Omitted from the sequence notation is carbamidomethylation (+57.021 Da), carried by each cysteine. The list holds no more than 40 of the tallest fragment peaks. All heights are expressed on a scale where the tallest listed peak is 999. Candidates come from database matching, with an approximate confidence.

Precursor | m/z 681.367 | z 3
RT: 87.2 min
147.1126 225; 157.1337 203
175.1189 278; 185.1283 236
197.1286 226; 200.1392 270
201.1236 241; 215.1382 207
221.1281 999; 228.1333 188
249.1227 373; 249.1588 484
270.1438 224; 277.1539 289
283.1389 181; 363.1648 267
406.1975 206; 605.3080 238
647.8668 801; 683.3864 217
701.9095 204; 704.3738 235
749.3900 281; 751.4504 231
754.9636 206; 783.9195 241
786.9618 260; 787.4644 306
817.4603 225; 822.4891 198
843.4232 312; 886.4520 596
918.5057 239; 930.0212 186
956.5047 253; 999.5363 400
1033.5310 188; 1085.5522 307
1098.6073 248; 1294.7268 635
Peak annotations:
175.1189 → y1 +R
749.3900 → y6
886.4520 → y7 +H
999.5363 → y8 +L
1098.6073 → y9 +V
1294.7268 → y11 +PV
647.8668 → y11 2+
683.3864 → y12 2+ +A
783.9195 → y14 2+ +NS
249.1227 → b2 +TF
363.1648 → b3 +N
221.1281 → a2
197.1286 → internal-PV
200.1392 → internal-NL-CO
228.1333 → internal-NL
Peptide: TFNLNSAPVVLHQEFLGR [0.99]
Modifications: none; Formula: C93H144N26O26; Explained intensity: 50%; Bonds covered: 10 of 17; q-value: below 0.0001; Precursor neutral mass: 2041.079 Da; Residues the ladder does not order: T1-F2, N5-S6, P8-V9, Q13-G17

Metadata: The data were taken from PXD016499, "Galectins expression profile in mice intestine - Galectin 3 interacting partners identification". Sample organism: Mus musculus. Conditions of this sample: strain: C57BL/6; material: jejunum enterocytes. The peptides result from digestion with trypsin. The peptide ions were fragmented by HCD.